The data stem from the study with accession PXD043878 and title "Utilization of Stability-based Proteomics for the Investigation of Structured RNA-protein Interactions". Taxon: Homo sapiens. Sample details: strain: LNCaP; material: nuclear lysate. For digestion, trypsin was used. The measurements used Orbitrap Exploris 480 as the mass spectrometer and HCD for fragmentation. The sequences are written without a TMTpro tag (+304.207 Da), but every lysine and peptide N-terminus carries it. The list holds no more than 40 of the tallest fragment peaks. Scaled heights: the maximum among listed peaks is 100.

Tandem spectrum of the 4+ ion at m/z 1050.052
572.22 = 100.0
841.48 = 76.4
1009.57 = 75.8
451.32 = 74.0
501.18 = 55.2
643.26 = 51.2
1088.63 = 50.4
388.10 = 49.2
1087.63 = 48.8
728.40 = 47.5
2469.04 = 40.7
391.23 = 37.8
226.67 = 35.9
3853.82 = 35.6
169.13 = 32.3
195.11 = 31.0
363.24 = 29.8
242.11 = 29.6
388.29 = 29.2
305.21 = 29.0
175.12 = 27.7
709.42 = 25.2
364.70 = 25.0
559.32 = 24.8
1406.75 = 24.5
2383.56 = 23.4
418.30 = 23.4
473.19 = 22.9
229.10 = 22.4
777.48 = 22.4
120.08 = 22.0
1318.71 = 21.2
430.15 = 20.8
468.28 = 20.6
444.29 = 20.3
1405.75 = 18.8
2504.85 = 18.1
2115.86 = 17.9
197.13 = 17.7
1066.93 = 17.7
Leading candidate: YLM[Oxidation]LPAPMLGSAETPPPVPAPGSPVSGSSPFATQVGVIR at M+1
Posterior probability: 55%
Other possibilities: none
Measured neutral mass: 4196.179 Da (M+1 peak)
Assigned peaks: 120.08: Imm-F, 175.12: y1, 242.11: internal PGS, 305.21: cleaved tag, 391.23: internal PPPV, 444.29: y4, 468.28: b1, 559.32: internal PPPVPA, 728.40: b3, 777.48: b4-CH4SO, 841.48: b4, 1009.57: b6, 1087.63: y10, 1088.63: y10 13C, 1318.71: y13, 1405.75: y14, 1406.75: y14 13C